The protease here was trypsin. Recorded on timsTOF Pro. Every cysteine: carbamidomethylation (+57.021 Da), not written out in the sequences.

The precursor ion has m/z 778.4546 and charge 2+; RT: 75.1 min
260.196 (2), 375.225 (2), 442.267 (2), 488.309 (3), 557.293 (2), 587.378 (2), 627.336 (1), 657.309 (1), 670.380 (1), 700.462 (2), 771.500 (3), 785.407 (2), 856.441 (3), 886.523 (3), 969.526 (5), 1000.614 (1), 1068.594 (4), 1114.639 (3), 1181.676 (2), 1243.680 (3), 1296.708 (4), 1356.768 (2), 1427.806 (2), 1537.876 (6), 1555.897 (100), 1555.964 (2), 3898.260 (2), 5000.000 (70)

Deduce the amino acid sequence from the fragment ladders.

Converting the precursor at m/z 778.4546 (2+) to neutral mass gives 1554.895 Da.

y ladder, read from the C-terminal end, beginning with water plus a proton (19.018):
y2 260.196: +241.178 = a gap that fits K + L/I (order open)
y3 375.225: +115.029 = D
y4 488.309: +113.084 = L/I
y5 587.378: +99.069 = V
y6 700.462: +113.084 = L/I
y7 771.500: +71.038 = A
y8 886.523: +115.023 = D
y10 1114.639: +228.116 = a gap that fits D + L/I, or E + V (order open)
y11 1243.680: +129.041 = E
y12 1356.768: +113.088 = L/I
y13 1427.806: +71.038 = A
Gap between the last y ion and the whole peptide (MH+): 128.10 = K

b ions: N-terminus first, starting mass one proton (1.007):
b? 442.267: +441.260 = an unread stretch
b? 557.293: +115.026 = D
b? 670.380: +113.087 = L/I
b? 785.407: +115.027 = D
b? 856.441: +71.034 = A
b? 969.526: +113.085 = L/I
b? 1068.594: +99.068 = V
b? 1181.676: +113.082 = L/I
b? 1296.708: +115.032 = D
Whole peptide (MH+, less water) minus the last b ion: 241.18 = a gap that fits K + L/I (order open)

So far the sequence reads KALEDLDALVLD<241.178>, with masses in place of the unread parts. Mass does not tell L from I, so L stands for either.

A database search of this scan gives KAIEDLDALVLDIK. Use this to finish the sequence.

241.178 Da is IK, whose residues add up to 241.179.
Peptide mass: 1554.887 Da (calculated).

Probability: 0.99
Ions assigned:
260.196	y2
375.225	y3
442.267	b4
488.309	y4
557.293	b5
587.378	y5
670.380	b6
700.462	y6
771.500	y7
785.407	b7
856.441	b8
886.523	y8
969.526	b9
1068.594	b10
1114.639	y10
1181.676	b11
1243.680	y11
1296.708	b12
1356.768	y12
1427.806	y13
1555.897	precursor